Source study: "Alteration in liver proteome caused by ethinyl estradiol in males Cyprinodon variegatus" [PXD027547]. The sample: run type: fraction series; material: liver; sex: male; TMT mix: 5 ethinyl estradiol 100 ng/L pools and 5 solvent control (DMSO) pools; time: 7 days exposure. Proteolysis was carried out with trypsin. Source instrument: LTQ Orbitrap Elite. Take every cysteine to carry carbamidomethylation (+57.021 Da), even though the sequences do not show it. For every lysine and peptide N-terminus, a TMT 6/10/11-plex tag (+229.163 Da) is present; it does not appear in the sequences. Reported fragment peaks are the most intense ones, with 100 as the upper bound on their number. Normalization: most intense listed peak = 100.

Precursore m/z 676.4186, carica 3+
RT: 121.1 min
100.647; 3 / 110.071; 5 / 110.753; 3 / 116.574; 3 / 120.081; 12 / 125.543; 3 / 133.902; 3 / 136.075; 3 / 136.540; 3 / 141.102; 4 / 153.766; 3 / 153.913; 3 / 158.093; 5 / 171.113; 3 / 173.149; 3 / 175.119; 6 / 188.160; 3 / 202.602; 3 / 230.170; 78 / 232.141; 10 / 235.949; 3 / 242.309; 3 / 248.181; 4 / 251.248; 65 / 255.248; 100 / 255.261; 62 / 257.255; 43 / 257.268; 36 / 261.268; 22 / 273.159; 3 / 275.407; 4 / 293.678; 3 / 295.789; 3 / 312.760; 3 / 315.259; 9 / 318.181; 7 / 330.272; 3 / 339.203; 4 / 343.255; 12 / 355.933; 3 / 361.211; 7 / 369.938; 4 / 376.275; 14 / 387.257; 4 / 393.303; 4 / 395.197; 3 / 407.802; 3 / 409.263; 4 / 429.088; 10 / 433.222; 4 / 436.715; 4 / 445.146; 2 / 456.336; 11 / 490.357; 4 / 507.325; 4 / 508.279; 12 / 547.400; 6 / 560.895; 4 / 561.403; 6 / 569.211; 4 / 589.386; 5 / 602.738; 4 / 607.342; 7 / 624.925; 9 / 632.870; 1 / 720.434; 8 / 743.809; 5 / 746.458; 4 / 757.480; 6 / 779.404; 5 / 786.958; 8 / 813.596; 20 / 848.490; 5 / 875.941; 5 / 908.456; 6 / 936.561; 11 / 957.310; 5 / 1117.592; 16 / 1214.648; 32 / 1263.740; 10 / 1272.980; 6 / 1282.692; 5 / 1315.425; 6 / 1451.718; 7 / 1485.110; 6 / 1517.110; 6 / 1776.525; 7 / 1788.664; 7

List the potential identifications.
LIKPPIQVYGVEGR
Probability: 0.99
Not ruled out: none close

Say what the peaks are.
{"y1": 175.12, "y2": 232.14, "y2^2": 116.57, "y7": 779.40, "y10": 1117.59, "y11": 1214.65, "b1": 343.26, "b2": 456.34, "b3": 813.60, "b6^2": 560.90, "b7^2": 624.93, "y1-NH3": 158.09, "a1": 315.26, "imm. Y": 136.08, "whole tag": 230.17}

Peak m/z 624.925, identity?
The peak at m/z 624.925 is assigned to b7^2, which represents the first 7 residues (LIKPPIQ), charge 2+.

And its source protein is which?
ATP synthase peripheral stalk subunit OSCP, mitochondrial (A0A3Q2D994), residues 24 to 37.

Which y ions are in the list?
y1, y2, y7, y10 and y11.